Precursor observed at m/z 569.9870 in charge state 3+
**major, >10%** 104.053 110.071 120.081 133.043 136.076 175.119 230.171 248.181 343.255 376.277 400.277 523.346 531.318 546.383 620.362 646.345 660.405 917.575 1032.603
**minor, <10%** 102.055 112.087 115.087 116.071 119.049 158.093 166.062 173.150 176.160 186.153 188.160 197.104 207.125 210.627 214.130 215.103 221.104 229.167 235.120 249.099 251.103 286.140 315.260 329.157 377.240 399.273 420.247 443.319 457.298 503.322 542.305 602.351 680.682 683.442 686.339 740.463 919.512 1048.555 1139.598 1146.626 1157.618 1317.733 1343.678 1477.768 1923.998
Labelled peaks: y1 376.277, y2 523.346, y3 660.405, b3 620.362, b6 919.512, b7 1048.555, b3-18 602.351, int. DLG 286.140, E immonium 102.055, H immonium 110.071, F immonium 120.081, cleaved tag 230.171
Peptide matches:
  FK[TMT6plex]DLGEEHFK[TMT6plex] (99%)
Elemental formula: C74[13C]8H124N16[15N]2O21 | Theoretical neutral mass: 1706.9398 Da | Cleavages seen: 5 of 9 | Source protein: Albumin (ALB, P02769) | Protein positions: 35-44 | Protein's organism: Bos taurus | Stretches of unproven order: F1-D3, L4-E6

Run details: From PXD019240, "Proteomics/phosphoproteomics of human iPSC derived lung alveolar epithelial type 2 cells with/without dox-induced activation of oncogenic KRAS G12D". The sample was taken from Homo sapiens. Sample conditions: strain: iPSC line with NKX2-1 GFP and SFTPC tdTomato reporters; material: iPSC-derived alveolar epithelial type 2 cells; genotype: doxycycline-inducible KRAS G12D in AAVS1; extract: whole proteome; tmt mix: doxycycline vs vehicle. Proteins were digested with trypsin. These spectra were measured on Q Exactive HF-X. Where isotope peaks gave a fragment's charge, it was converted to its singly charged m/z.